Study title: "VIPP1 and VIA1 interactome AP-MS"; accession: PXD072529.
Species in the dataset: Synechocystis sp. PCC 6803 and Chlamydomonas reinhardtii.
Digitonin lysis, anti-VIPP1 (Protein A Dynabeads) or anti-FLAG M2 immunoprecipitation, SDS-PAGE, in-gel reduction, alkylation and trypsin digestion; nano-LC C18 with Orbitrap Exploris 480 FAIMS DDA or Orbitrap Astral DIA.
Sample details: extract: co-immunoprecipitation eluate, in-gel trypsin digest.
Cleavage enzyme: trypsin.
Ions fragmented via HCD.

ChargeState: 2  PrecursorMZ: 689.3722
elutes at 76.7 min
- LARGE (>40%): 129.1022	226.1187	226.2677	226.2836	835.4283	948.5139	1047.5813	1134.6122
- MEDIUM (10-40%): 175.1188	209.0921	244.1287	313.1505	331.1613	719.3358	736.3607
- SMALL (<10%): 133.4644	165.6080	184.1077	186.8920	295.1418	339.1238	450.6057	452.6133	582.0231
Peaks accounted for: 175.1188 -> y(1)+; 226.1187 -> b(2)-H2O+; 244.1287 -> b(2)+; 313.1505 -> b(3)-H2O+; 331.1613 -> b(3)+; 719.3358 -> y(5)-NH3+; 736.3607 -> y(5)+; 835.4283 -> y(6)+; 948.5139 -> y(7)+; 1047.5813 -> y(8)+; 1134.6122 -> y(9)+
Candidates:
1) DKSVLVW(kyn)ELER (fairly confident, 85%)
Modifications: oxidation to kynurenine on W7
Chemical formula: C61H100N16O20
Theoretical neutral mass: 1376.7300 Da
Mass error: -0.1 ppm
Share of listed intensity explained: 59%
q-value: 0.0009
Neutral mass: 1376.730 Da
Residues whose order the peaks leave open: D1-K2, W7-E10